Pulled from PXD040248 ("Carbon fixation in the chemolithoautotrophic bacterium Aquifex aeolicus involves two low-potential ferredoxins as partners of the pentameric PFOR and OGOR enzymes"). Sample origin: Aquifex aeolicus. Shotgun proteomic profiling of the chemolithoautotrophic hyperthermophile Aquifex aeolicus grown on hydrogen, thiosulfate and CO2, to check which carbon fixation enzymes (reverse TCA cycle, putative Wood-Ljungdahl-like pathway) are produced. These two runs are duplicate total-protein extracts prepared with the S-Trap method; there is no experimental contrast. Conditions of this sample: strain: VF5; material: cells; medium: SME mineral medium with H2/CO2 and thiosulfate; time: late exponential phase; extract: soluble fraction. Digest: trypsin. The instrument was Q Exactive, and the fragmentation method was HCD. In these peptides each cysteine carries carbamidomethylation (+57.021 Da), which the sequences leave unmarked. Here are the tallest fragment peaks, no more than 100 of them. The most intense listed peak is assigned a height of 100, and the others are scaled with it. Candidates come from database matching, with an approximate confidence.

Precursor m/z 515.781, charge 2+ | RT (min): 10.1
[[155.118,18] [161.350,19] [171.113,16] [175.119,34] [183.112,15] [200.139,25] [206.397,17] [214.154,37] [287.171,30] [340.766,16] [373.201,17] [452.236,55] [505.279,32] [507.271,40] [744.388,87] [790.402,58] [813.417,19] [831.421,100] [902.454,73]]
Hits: {"KASPSEGNIK": "90%"}
Modifications: none; Formula: C43H75N13O16; Backbone bonds with an ion: 3 of 9; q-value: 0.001; Observed mass: 1029.547 Da; Order not shown by the fragments: P4-K10
Identified fragments: 183.11 is b2-NH3 | 200.14 is b2 | 287.17 is b3 | 507.27 is prec-NH3^2 | 744.39 is y7 | 813.42 is y8-H2O | 831.42 is y8 | 902.45 is y9